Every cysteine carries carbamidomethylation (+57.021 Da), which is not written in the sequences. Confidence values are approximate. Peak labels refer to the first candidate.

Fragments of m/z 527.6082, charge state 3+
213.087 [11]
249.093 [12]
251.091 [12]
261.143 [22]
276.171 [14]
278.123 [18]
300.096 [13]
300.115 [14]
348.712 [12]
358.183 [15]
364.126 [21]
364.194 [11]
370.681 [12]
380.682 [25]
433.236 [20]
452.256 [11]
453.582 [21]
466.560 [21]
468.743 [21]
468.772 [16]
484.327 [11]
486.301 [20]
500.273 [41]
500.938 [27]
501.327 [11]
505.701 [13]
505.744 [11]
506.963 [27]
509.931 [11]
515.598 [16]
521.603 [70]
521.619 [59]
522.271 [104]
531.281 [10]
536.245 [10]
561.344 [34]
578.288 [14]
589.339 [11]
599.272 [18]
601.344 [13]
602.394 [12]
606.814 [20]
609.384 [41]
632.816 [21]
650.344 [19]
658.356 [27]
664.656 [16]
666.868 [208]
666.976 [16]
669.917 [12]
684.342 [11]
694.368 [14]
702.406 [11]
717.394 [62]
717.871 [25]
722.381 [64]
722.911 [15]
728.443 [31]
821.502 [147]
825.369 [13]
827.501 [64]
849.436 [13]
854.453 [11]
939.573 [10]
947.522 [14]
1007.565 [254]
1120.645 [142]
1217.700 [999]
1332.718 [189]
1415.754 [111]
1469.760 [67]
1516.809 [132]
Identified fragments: 821.502 (y6), 468.772 (y7^2), 1007.565 (y8), 1120.645 (y9), 1217.700 (y10), 1332.718 (y11), 666.868 (y11^2), 717.394 (y12^2), 249.093 (b2), 658.356 (y11-17^2), 1415.754 (y12-18), 521.603 (precursor-18^3), 213.087 (int. DP), 484.327 (int. LTRL)
Candidate peptides:
- M[+15.9949]TDPIADYLTRLR, near certain
Modifications: oxidation on M1
Monoisotopic mass: 1579.8028 Da
Precursor error: -0.0 ppm

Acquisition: Digestion protease: trypsin. Instrument for these spectra: timsTOF Pro.